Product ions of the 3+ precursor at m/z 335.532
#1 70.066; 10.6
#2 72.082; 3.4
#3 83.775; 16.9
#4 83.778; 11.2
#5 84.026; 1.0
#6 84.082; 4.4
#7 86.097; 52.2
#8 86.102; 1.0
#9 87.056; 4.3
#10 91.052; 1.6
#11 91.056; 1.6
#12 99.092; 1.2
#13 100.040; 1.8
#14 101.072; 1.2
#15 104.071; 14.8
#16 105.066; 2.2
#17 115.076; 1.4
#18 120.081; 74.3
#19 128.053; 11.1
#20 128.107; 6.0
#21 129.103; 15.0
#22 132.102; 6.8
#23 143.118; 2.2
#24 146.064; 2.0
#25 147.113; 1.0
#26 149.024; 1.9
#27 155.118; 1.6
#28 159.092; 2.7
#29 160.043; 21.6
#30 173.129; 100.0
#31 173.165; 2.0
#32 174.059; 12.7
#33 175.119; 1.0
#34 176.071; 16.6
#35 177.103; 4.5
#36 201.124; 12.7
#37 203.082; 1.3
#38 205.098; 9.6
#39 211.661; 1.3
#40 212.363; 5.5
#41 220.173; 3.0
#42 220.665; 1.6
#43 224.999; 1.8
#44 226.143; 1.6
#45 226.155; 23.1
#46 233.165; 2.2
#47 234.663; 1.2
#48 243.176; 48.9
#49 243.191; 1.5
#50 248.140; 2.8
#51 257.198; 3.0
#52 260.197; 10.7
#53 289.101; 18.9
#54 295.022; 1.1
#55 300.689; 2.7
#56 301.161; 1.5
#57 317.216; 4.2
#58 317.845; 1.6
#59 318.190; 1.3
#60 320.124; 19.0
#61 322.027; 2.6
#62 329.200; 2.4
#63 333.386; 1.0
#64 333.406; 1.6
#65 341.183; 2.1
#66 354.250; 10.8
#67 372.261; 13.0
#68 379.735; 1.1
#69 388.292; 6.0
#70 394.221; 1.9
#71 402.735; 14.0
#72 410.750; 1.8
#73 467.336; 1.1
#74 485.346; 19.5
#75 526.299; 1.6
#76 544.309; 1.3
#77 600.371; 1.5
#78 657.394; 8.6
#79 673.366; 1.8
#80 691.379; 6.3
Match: SIFGDPKKL (low, 50%); alternatively SIFGDPKKI (low, 50%)
Mass alone cannot separate the I and L versions.
Measured neutral mass: 1003.574 Da
Peaks accounted for, assuming the first:
- immonium P, 70.066
- immonium K-NH3, 84.082
- immonium L/I, 86.097
- immonium F, 120.081
- y_1, 132.102
- a_2, 173.129
- int(FG-CO), 177.103
- b_2, 201.124
- int(FG), 205.098
- int(PK), 226.155
- y_4-NH3^2, 234.663
- y_4^2, 243.176
- int(KK), 257.198
- y_2, 260.197
- y_5^2, 300.689
- int(FGD), 320.124
- y_6^2, 329.200
- int(DPK), 341.183
- int(PKK), 354.250
- y_3, 388.292
- y_7-NH3^2, 394.221
- y_7^2, 402.735
- y_4-H2O, 467.336
- y_4, 485.346
- y_5, 600.371
- y_6, 657.394

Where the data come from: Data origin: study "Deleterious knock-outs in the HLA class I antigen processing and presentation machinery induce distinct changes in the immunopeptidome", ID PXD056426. The sample derives from Homo sapiens. Sample details: strain: HAP1; material: cultured cells; extract: HLA class I immunopeptides (W6/32 immunoprecipitation). Digestion: none; peptides measured without protease treatment. Mass spectrometer: Q Exactive HF. Fragmentation method: HCD.